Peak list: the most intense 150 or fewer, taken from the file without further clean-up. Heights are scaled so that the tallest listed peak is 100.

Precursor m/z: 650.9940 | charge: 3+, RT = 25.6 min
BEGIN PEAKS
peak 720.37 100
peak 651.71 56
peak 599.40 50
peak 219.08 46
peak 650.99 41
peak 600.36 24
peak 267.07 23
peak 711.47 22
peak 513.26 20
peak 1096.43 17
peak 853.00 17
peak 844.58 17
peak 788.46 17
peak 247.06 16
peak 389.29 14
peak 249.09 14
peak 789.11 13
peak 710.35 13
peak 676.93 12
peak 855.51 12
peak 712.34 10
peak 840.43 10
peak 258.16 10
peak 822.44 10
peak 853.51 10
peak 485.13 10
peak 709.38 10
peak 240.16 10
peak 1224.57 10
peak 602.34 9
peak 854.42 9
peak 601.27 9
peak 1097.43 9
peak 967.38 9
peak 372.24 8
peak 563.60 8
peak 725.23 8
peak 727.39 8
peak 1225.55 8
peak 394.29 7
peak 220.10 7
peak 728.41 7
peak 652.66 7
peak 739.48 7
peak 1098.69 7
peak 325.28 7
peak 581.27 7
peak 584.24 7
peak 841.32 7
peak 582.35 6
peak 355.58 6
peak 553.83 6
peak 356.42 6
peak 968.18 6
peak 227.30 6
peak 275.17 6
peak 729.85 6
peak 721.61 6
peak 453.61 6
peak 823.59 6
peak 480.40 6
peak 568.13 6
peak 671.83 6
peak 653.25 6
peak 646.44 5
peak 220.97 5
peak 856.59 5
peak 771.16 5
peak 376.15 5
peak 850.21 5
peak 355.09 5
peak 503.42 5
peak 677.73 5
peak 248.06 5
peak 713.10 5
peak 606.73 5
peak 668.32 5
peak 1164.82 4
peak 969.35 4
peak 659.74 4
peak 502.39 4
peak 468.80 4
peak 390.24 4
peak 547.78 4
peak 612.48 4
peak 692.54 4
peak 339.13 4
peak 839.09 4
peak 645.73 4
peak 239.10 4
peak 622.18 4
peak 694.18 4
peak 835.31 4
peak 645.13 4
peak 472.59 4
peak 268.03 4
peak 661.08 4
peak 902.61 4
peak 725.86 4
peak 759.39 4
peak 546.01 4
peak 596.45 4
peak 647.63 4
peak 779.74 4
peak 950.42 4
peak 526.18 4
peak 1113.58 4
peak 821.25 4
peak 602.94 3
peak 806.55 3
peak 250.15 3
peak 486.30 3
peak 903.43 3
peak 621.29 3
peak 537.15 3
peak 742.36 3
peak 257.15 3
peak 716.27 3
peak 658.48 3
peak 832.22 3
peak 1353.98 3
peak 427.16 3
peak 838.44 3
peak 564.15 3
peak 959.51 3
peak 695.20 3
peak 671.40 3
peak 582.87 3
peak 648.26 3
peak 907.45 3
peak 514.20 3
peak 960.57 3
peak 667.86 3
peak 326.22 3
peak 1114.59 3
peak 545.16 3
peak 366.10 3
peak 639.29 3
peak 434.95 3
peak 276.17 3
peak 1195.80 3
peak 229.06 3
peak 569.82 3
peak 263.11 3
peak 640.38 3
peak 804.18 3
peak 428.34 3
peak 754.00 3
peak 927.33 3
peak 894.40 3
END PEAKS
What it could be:
1. FVEHPENNEKQPLNQK, probability 99%
Modifications: none
Chemical formula: C85H131N25O28
Precursor mass error: +0.3 ppm
Share of listed intensity explained: 41%
Bonds covered: 12 of 15
Neutral mass: 1949.960 Da
Stretches of unproven order: F1-V2, P5-E6, Q15-K16
Matched peaks:
m/z 219.08: a2
m/z 247.06: b2
m/z 258.16: y2-NH3
m/z 275.17: y2
m/z 372.24: y3-NH3
m/z 376.15: b3
m/z 389.29: y3
m/z 390.24: y3 iso1
m/z 485.13: y4-NH3 or a4
m/z 502.39: y4
m/z 513.26: b4
m/z 514.20: b4 iso1
m/z 599.40: y5
m/z 600.36: y5 iso1
m/z 602.34: y15^3 or b15^3
m/z 676.93: b11^2
m/z 709.38: y6-H2O
m/z 710.35: y6-NH3
m/z 720.37: y12^2
m/z 727.39: y6
m/z 739.48: b6
m/z 788.46: y13^2
m/z 853.00: y14^2
m/z 855.51: y7
m/z 856.59: y7 iso1
m/z 967.38: b8
m/z 1096.43: b9
m/z 1097.43: b9 iso1
m/z 1098.69: y9
m/z 1224.57: b10
m/z 1225.55: b10 iso1

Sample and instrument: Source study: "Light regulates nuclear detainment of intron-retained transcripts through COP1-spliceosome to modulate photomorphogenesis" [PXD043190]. This sample is of Arabidopsis thaliana origin. Experimental condition: genotype: DCS6 overexpression (YFP tag); treatment: immunoprecipitation bait DCS6 (YFP tag). Enzyme: trypsin. For these measurements the instrument was Orbitrap Fusion and fragmentation was done by HCD. Fragment tolerance: 0.5 m/z.